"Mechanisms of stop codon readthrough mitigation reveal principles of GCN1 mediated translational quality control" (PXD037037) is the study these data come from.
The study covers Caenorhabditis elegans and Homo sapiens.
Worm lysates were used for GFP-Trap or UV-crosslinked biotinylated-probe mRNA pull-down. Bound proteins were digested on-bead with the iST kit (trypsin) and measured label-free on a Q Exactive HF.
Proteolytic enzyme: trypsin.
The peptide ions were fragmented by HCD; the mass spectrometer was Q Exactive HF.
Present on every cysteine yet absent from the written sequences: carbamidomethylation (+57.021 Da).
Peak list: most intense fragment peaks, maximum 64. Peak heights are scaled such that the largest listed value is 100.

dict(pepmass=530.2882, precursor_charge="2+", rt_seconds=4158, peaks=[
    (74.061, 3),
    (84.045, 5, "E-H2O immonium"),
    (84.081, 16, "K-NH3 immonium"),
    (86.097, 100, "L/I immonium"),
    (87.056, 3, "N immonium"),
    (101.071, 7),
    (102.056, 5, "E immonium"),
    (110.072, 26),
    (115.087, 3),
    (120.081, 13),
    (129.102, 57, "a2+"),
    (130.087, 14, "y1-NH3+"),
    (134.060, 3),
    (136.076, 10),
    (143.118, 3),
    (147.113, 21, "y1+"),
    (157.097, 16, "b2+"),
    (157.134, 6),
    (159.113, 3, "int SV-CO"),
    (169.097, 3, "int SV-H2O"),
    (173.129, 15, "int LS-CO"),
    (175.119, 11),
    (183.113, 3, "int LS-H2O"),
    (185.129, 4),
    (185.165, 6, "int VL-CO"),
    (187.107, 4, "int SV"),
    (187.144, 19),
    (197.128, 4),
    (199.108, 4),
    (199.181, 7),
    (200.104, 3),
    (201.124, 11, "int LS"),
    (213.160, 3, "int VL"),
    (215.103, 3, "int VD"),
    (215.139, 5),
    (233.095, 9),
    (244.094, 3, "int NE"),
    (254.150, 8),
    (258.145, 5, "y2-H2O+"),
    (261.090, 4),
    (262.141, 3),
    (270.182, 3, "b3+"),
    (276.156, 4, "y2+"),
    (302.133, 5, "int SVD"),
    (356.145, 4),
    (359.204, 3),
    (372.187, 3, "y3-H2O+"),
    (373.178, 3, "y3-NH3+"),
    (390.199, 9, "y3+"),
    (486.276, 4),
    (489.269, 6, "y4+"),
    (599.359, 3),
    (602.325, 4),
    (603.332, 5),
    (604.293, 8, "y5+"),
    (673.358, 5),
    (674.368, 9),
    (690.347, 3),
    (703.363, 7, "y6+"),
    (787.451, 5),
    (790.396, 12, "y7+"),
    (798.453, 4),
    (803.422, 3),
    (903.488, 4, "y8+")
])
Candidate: GVLSVDVNEK
Confidence in the match: very strong, 99%
Next best: none
PTMs: none
Theoretical neutral mass: 1058.5608 Da
Error: +1.0 ppm
Backbone bonds with an ion: 8 of 9
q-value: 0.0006
From protein: Kinesin-like protein klp-12 (klp-12, G5EGS3)
Residues: 1286-1295
Measured neutral mass: 1058.562 Da